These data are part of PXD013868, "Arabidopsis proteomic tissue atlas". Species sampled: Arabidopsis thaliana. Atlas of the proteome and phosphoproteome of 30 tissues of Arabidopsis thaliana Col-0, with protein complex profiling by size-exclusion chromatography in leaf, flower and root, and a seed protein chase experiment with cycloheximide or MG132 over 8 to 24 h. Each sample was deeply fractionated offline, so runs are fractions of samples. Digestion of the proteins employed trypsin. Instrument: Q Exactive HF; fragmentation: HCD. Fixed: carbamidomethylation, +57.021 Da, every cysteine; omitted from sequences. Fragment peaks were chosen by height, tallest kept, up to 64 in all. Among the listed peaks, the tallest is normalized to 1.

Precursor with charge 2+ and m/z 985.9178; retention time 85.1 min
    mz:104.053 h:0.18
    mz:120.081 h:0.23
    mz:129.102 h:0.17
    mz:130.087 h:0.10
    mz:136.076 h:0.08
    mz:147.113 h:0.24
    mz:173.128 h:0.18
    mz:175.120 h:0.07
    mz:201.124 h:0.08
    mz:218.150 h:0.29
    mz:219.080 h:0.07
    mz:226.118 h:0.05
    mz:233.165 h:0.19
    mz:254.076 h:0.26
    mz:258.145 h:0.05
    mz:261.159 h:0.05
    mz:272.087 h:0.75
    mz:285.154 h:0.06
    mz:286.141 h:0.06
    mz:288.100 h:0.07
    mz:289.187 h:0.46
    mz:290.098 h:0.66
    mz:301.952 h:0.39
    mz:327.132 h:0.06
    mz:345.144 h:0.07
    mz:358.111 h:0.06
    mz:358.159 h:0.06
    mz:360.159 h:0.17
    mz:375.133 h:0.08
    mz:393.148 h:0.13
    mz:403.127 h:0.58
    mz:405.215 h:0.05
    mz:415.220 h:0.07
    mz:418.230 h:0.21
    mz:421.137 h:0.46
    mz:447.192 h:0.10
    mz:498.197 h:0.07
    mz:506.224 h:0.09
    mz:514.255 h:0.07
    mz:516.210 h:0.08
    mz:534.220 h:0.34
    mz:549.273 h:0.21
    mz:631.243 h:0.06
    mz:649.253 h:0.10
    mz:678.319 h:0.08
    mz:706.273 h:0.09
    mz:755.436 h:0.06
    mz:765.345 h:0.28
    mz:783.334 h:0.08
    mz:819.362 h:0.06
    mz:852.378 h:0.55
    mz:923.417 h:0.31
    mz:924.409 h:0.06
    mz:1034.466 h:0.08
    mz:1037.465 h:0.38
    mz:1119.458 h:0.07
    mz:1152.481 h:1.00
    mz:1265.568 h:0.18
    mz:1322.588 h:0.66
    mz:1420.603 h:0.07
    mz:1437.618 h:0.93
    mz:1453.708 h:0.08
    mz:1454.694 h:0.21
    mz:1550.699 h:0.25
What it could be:
1. DSSMLDGLDNASSEMEAAK (confidence 99%)
Molecular formula: C77H127N21O35S2
Calculated monoisotopic mass: 1969.8245 Da
Backbone bonds with an ion: 16 of 18
Observed mass: 1969.821 Da
Fragment matches: y11 at 1152.48, y14 at 1437.62, b3-H2O at 272.09, y13 at 1322.59, b3 at 290.10, b4-H2O at 403.13, y8 at 852.38, y3 at 289.19, b4 at 421.14, y10 at 1037.47, b5 at 534.22, y9 at 923.42, y2 at 218.15, y7 at 765.35, y15 at 1550.70, y1 at 147.11, y5 at 549.27, y4 at 418.23, Imm-M at 104.05, y12 at 1265.57, int(MLD) at 360.16, y1-H2O at 129.10, int(SMLD) at 447.19, y1-NH3 at 130.09, b6 at 649.25, b7 at 706.27, y6 at 678.32, y2-NH3 at 201.12, b5-H2O at 516.21, int(SM) at 219.08, y14-NH3 at 1420.60, b11 at 1119.46, b8 at 819.36, int(LDG) at 286.14, b6-H2O at 631.24